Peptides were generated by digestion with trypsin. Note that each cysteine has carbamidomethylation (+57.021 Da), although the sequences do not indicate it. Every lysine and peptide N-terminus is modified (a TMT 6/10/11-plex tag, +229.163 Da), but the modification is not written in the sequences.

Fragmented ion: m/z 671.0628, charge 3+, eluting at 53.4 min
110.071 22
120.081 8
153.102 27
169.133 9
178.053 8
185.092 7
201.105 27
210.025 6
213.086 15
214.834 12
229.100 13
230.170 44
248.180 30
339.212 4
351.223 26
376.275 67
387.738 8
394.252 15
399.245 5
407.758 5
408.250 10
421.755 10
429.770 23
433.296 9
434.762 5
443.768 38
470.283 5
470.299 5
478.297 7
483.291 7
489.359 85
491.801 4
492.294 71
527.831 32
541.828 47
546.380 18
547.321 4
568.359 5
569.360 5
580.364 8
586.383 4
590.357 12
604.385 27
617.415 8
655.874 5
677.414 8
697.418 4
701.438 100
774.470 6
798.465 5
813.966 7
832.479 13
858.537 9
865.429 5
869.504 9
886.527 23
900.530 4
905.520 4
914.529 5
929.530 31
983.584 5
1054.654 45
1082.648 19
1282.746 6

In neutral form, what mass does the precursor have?
2010.167 Da = 3 × (m/z − 1.00728).

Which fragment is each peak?
376.275: y1 +K; 489.359: y2 +L; 604.385: y3 +D; 701.438: y4 +P; 351.223: y4^2+; 832.479: y5 +M; 929.530: y6 +P; 586.383: b3 +SRL; 408.250: b5^2+ +QT; 886.527: b6 +A; 443.768: b6^2+; 983.584: b7 +P; 492.294: b7^2+; 1082.648: b8 +V; 541.828: b8^2+; 590.357: b9^2+ +P; 655.874: b10^2+ +M; 569.360: b3-NH3; 697.418: b4-NH3; 798.465: b5-NH3; 399.245: b5-H2O^2+; 869.504: b6-NH3; 434.762: b6-H2O^2+; 483.291: b7-H2O^2+; 858.537: a6; 1054.654: a8; 185.092: internal-PD-CO; 201.105: internal-PM-CO; 213.086: internal-PD; 229.100: internal-PM; 230.170: tag ion

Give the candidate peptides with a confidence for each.
- SRLQTAPVPMPDLK, 0.99

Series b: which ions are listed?
b3, b5, b6, b7, b8, b9 and b10.

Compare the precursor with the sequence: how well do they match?
theoretical_mz=671.0640; error=-1.8 ppm.

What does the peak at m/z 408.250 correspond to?
The peak at m/z 408.250 comes from b5^2+, that is, the first 5 residues (SRLQT), charge 2+.

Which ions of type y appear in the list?
y1, y2, y3, y4, y5 and y6.